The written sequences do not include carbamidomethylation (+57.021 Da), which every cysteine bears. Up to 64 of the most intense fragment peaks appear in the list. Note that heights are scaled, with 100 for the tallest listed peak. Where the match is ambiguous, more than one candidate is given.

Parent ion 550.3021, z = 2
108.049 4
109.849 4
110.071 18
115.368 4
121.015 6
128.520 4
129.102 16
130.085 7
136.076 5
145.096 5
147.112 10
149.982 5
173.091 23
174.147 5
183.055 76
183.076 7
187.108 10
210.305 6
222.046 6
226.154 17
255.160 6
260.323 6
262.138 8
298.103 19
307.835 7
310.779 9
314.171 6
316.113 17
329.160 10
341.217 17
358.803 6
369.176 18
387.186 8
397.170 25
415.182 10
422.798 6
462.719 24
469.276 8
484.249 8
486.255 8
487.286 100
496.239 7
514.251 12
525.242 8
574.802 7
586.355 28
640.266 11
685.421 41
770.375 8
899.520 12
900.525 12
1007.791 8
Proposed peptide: EADVVVPKDK
P(correct): 99%
Alternatives: -
PTMs: none
Elemental formula: C48H82N12O17
Monoisotopic mass: 1098.5921 Da
Precursor error: -2.2 ppm
Cleavages seen: 7 of 9
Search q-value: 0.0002
Protein match: Delta-aminolevulinic acid dehydratase (Fjoh_0957, A5FLC6)
Protein positions: 215-224
Protein's organism: Flavobacterium johnsoniae
Observed mass: 1098.590 Da
Stretches of unproven order: E1-A2, P7-K8
Peak annotations: y(1)-H2O+ 129.102, y(1)-NH3+ 130.085, y(1)+ 147.112, a(2)+ 173.091, b(2)-H2O+ 183.076, internal PK 226.154, y(2)+ 262.138, b(3)-H2O+ 298.103, internal DVV 314.171, b(3)+ 316.113, a(4)+ 387.186, b(4)-H2O+ 397.170, b(4)+ 415.182, y(4)-H2O+ 469.276, a(5)+ 486.255, y(4)+ 487.286, b(5)-H2O+ 496.239, b(5)+ 514.251, y(5)+ 586.355, y(6)+ 685.421, y(8)+ 899.520, y(8)+ iso1 900.525

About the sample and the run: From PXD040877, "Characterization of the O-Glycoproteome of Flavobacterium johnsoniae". Sample organism: Flavobacterium johnsoniae UW101. The protein sample was treated with trypsin for digestion. These spectra were measured on Orbitrap Fusion Lumos.